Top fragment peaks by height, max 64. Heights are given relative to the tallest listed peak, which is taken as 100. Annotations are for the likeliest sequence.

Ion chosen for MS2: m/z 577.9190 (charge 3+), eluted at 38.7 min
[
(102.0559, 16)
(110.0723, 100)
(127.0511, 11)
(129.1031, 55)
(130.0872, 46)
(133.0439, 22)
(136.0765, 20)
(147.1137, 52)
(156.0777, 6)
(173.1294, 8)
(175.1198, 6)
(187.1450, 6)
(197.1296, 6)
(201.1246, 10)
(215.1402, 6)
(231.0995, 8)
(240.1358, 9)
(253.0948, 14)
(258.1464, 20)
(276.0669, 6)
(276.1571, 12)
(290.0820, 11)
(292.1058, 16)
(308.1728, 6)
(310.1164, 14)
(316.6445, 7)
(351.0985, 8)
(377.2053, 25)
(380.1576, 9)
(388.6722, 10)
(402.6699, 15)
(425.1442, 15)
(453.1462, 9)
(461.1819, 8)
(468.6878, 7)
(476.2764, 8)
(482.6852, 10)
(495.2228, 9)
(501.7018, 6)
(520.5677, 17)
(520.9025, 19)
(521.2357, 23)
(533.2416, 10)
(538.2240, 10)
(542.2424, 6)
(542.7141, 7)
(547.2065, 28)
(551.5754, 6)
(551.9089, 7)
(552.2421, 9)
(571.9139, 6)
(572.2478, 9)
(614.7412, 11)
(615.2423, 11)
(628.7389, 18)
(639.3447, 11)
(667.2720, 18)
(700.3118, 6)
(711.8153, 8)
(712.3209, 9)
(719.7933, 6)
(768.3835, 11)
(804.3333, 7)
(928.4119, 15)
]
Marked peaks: y1 (147.1137) | y2 (276.1571) | y3 (377.2053) | y4 (476.2764) | y5 (639.3447) | y6 (768.3835) | y7 (928.4119) | y8++ (533.2416) | y11++ (711.8153) | y12+++ (520.5677) | b3 (310.1164) | b4 (425.1442) | b5 (538.2240) | b6 (667.2720) | b7 (804.3333) | b7++ (402.6699) | b8++ (482.6852) | b9++ (547.2065) | b10++ (628.7389) | y1-H2O (129.1031) | y1-NH3 (130.0872) | y2-H2O (258.1464) | b3-H2O (292.1058) | b12-H2O++ (719.7933) | precursor-H2O+++ (571.9139) | precursor-NH3+++ (572.2478) | internal-VT-CO (173.1294) | internal-VT (201.1246) | internal-TE (231.0995) | internal-DH (253.0948) | internal-C(+57.02)Q(+0.98) (290.0820) | internal-C(+57.02)Q(+0.98)Y (453.1462) | internal-HDLE (495.2228) | imm(E) (102.0559) | imm(H) (110.0723) | imm(C(cam)) (133.0439) | imm(Y) (136.0765) | y12+++ 13C (520.9025) | y12+++ 13C2 (521.2357) | y11++ 13C (712.3209)
Best match: GDHDLEHC(+57.02)Q(+0.98)YVTEK, probability 99%
Modifications: carbamidomethylation on C8 and deamidation on Q9
Chemical formula: C72H106N20O28S
Monoisotopic mass: 1730.7206 Da
Matched intensity: 80%
Backbone bonds with an ion: 12 of 13
Source protein: Fructose-bisphosphate aldolase B (ALDOB, P05062)
Residues: 195-208

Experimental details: Organism: Homo sapiens. Sample details: method: Q Exactive, LC-MS/MS. Precursors were fragmented using HCD.